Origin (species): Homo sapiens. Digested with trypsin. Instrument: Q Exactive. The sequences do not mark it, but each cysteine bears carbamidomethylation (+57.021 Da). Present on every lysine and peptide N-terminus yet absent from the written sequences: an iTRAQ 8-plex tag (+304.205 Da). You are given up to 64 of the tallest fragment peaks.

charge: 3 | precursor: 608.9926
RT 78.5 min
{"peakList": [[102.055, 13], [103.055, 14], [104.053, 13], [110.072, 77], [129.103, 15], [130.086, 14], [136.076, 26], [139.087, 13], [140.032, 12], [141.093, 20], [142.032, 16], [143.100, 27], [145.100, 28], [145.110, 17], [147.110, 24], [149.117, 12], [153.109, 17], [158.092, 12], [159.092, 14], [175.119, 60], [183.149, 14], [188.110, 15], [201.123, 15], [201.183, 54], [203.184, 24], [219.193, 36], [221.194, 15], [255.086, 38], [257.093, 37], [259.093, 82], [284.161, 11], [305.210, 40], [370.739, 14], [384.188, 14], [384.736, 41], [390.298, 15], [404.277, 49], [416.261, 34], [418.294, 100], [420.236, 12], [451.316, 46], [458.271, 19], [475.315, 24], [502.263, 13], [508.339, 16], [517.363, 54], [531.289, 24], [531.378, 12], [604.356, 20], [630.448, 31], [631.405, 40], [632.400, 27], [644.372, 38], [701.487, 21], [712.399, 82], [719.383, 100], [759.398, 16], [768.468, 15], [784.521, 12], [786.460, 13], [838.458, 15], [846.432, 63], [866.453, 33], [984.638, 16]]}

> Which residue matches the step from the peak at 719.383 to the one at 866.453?
It works out to 147.070, which fits phenylalanine (F) (residue mass 147.068).

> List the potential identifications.
IGEDFISDLDQLR (99%)

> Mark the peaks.
y1 +R at 175.12 | y3 +QL at 416.26 | y4 +D at 531.29 | y5 +L at 644.37 | y6 +D at 759.40 | y7 +S at 846.43 | b1 +I at 418.29 | b2 +G at 475.32 | b3 +E at 604.36 | b4 +D at 719.38 | b5 +F at 866.45 | y1-NH3 at 158.09 | a1 at 390.30 | a5 at 838.46 | Imm-E at 102.06 | intact tag at 305.21

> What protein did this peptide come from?
Glycogen phosphorylase, muscle form (PYGM, P11217), residues 508 to 520.

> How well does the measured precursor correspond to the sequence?
Error in ppm: -0.7 (calculated m/z 608.9930).